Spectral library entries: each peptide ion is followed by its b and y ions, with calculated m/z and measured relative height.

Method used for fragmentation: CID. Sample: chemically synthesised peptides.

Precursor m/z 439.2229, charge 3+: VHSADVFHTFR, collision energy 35
[756.367,0.03][b7] [707.362,0.05][y5] [609.299,0.08][b6] [560.294,0.11][y4] [540.267,1.00][y9^2]
[510.231,0.08][b5] [497.741,0.04][b9^2] [496.751,0.04][y8^2] [461.233,0.02][y7^2] [447.217,0.03][b8^2]
[423.235,0.12][y3] [395.204,0.09][b4] [354.185,0.02][y5^2] [324.167,0.02][b3] [322.187,0.02][y2]
[280.651,0.11][y4^2] [237.135,0.25][b2]

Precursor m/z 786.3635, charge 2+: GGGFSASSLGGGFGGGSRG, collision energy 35
[1340.587,0.03][b17] [1253.587,0.11][y15] [1196.533,0.04][b15] [1166.555,0.14][y14] [1139.512,0.04][b14]
[1095.518,0.39][y13] [1082.490,0.14][b13] [1008.486,0.31][y12] [935.422,0.09][b12] [921.454,0.34][y11]
[878.400,0.08][b11] [821.379,0.09][b10] [808.370,1.00][y10] [764.357,0.37][b9] [757.853,0.15][y18^2]
[751.348,0.60][y9] [748.847,0.33][b18^2] [729.342,0.21][y17^2] [700.831,0.10][y16^2] [694.327,0.24][y8]
[651.273,0.05][b8] [637.305,0.13][y7] [627.297,0.06][y15^2] [583.781,0.02][y14^2] [564.241,0.05][b7]
[490.237,0.26][y6] [477.209,0.06][b6] [433.215,0.13][y5] [406.172,0.03][b5] [376.194,0.06][y4]
[319.172,0.05][y3]

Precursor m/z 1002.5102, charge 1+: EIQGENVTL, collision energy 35
[871.416,0.40][b8] [770.368,1.00][b7] [760.384,0.17][y7] [671.299,0.08][b6] [632.325,0.04][y6]
[557.257,0.07][b5] [446.261,0.02][y4] [428.214,0.03][b4]

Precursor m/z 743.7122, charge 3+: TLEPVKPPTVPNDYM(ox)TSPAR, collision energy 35
[1167.510,0.06][y10] [1070.457,0.01][y9] [1064.541,0.03][y19^2] [1062.619,0.18][b10] [1007.999,0.37][y18^2]
[963.551,0.02][b9] [956.414,0.01][y8] [943.964,1.00][b17^2] [894.951,0.01][y16^2] [849.924,0.01][b15^2]
[845.417,0.02][y15^2] [841.387,0.02][y7] [781.369,0.08][y14^2] [732.843,0.01][y13^2] [678.324,0.03][y6]
[668.398,0.02][b6] [633.793,0.02][y11^2] [584.259,0.61][y10^2] [531.813,0.01][b10^2] [531.289,0.04][y5]
[430.241,0.01][y4] [344.182,0.07][b3] [343.209,0.02][y3] [215.139,0.02][b2]

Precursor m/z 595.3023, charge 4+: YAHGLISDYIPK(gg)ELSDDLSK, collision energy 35
[1133.563,0.03][b10] [1020.479,0.16][b9] [906.441,0.01][y8] [862.423,0.16][y14^2] [857.944,0.04][b14^2]
[857.415,0.05][b8] [818.907,0.09][y13^2] [801.402,0.07][b13^2] [777.399,0.05][y7] [761.393,0.21][y12^2]
[744.699,0.03][b19^3] [742.388,0.04][b7] [739.046,0.04][y19^3] [736.880,0.05][b12^2] [715.688,0.04][b18^3]
[715.367,0.02][y18^3] [679.862,0.11][y11^2] [677.993,0.01][b17^3] [669.681,0.04][y17^3] [664.315,0.13][y6]
[655.356,0.12][b6] [650.674,0.03][y16^3] [639.651,0.02][b16^3] [623.320,1.00][y10^2] [615.811,0.01][b11^2]
[612.979,0.03][y15^3] [577.283,0.18][y5] [575.284,0.19][y14^3] [574.793,0.04][y9^2] [572.298,0.08][b14^3]
[567.285,0.36][b10^2] [546.274,0.03][y13^3] [542.272,0.05][b5] [534.603,0.05][b13^3] [510.743,0.18][b9^2]
[507.931,0.04][y12^3] [462.256,0.04][y4] [453.724,0.05][y8^2] [429.188,0.10][b4] [415.882,0.04][y10^3]
[389.203,0.02][y7^2] [372.167,0.01][b3] [371.698,0.03][b7^2] [347.229,0.02][y3] [332.661,0.01][y6^2]
[328.182,0.03][b6^2] [234.145,0.01][y2]

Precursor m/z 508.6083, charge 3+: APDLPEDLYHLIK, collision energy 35
[901.514,0.02][y7] [786.487,0.02][y6] [738.330,0.07][b7] [726.890,0.32][y12^2] [689.356,0.07][b12^2]
[678.364,0.98][y11^2] [673.403,0.12][y5] [632.814,0.10][b11^2] [623.304,0.05][b6] [620.850,0.24][y10^2]
[576.272,0.07][b10^2] [564.308,1.00][y9^2] [494.261,0.56][b5] [451.261,0.10][y7^2] [397.208,0.10][b4]
[393.747,0.12][y6^2] [373.281,0.02][y3] [284.124,0.07][b3] [169.097,0.05][b2]

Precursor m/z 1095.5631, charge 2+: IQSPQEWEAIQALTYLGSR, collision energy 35
[1948.976,0.08][y17] [1871.954,0.07][b16] [1861.944,0.09][y16] [1764.891,0.01][y15] [1758.870,0.05][b15]
[1636.833,0.07][y14] [1595.806,0.05][b14] [1507.790,0.24][y13] [1494.759,0.16][b13] [1381.675,0.12][b12]
[1321.711,0.38][y12] [1310.638,0.16][b11] [1192.668,0.43][y11] [1182.579,0.31][b10] [1121.631,0.30][y10]
[1069.495,0.20][b9] [1039.021,0.02][y18^2] [1008.547,0.92][y9] [998.458,0.13][b8] [974.992,0.73][y17^2]
[931.476,1.00][y16^2] [882.949,0.06][y15^2] [880.489,0.51][y8] [869.415,0.11][b7] [809.452,0.32][y7]
[696.367,0.61][y6] [683.336,0.06][b6] [596.838,0.11][y11^2] [595.320,0.33][y5] [554.293,0.02][b5]
[432.257,0.19][y4] [329.182,0.01][b3] [319.172,0.07][y3]